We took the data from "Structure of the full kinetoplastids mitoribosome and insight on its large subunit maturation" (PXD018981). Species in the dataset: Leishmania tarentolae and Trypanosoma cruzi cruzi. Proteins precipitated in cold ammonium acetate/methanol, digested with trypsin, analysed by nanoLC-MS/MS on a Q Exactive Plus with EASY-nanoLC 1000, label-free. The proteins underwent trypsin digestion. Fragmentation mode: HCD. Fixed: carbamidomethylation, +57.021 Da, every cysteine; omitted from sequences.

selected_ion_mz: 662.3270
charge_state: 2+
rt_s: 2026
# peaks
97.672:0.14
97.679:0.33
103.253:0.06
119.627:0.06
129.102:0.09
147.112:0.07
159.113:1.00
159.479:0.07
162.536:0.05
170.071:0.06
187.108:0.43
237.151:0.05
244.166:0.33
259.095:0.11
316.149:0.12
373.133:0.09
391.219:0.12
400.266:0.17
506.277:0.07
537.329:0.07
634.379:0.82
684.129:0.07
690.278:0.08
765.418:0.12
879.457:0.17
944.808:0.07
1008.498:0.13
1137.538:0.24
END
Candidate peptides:
1. SVEENMPHRPK (almost certain)
Modified residues: none | Chemical formula: C55H90N18O18S | Theoretical neutral mass: 1322.6401 Da | Error: -0.5 ppm | Protein: Ribosomal protein L2, putative (LtaPh_0802700, A0A640KEJ0) | Species: Leishmania tarentolae | Stretches of unproven order: S1-V2
Fragment assignments: y1-H2O (129.10), y1 (147.11), a2 (159.11), b2 (187.11), y2 (244.17), internal-EE (259.10), b3 (316.15), internal-EEN (373.13), internal-PHR (391.22), y3 (400.27), y4 (537.33), y5 (634.38), b6 (690.28), y6 (765.42), y7 (879.46), y8 (1008.50), y9 (1137.54)